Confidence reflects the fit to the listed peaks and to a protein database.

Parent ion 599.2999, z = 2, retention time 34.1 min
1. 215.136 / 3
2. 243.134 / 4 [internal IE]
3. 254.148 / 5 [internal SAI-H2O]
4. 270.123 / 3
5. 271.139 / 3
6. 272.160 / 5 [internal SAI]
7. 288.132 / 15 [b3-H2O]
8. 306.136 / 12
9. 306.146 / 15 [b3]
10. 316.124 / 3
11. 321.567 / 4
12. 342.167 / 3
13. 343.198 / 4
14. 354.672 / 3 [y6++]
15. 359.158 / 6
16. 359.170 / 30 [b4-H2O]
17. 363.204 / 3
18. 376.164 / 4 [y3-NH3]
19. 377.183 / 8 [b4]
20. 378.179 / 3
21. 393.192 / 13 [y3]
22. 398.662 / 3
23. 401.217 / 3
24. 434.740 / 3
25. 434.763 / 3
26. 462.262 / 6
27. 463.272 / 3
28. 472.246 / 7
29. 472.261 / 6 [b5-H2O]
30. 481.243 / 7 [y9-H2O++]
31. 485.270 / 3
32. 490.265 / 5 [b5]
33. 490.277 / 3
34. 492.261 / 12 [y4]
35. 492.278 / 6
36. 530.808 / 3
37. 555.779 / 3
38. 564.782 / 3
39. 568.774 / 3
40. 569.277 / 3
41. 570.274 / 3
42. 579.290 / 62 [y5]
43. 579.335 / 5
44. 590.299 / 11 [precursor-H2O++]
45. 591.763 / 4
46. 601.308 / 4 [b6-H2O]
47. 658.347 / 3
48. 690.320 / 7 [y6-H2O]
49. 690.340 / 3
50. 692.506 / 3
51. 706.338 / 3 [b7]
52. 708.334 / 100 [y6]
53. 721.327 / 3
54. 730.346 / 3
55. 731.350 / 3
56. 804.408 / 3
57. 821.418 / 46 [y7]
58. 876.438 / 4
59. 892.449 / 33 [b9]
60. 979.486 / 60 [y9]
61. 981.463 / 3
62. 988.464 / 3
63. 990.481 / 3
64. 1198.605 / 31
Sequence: AFSAIESVSMR
Estimated confidence: 99%
Theoretical neutral mass: 1196.5860 Da; Error: -0.6 ppm; Explained intensity: 72%; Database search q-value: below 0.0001; Precursor neutral mass: 1196.585 Da; Residues whose order the peaks leave open: A1-F2, M10-R11

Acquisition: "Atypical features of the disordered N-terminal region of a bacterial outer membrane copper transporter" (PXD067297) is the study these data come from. The sample comes from Caulobacter vibrioides NA1000. Experimental condition: strain: NA1000; medium: PYE. Protease for the digest: trypsin. Tandem mass spectra were obtained on timsTOF Pro.